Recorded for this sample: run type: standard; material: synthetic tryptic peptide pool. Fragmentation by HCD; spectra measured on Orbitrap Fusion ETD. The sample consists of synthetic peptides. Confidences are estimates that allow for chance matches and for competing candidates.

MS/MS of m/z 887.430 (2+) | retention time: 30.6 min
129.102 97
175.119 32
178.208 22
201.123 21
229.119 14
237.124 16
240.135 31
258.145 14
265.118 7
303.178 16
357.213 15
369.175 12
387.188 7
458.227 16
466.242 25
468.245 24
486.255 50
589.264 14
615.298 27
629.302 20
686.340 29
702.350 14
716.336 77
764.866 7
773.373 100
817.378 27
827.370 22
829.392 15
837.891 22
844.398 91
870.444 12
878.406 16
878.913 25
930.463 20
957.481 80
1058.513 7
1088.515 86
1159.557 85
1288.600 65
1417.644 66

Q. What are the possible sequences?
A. VEKEEAMIQSYYQR [99%]

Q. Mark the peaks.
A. 175.119 (y1), 303.178 (y2), 466.242 (y3), 629.302 (y4), 716.336 (y5), 844.398 (y6), 957.481 (y7), 1088.515 (y8), 1159.557 (y9), 1288.600 (y10), 1417.644 (y11), 773.373 (y12(2+)), 837.891 (y13(2+)), 229.119 (b2), 357.213 (b3), 486.255 (b4), 615.298 (b5), 686.340 (b6), 817.378 (b7), 930.463 (b8), 1058.513 (b9), 827.370 (y6-NH3), 764.866 (y12-NH3(2+)), 468.245 (b4-H2O), 201.123 (a2), 878.913 (parent-NH3(2+)), 240.135 (int(EK-H2O)), 258.145 (int(EK)), 369.175 (int(EKE-H2O)), 387.188 (int(EKE)), 458.227 (int(KEEA))

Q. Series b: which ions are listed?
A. b2, b3, b4, b5, b6, b7, b8 and b9.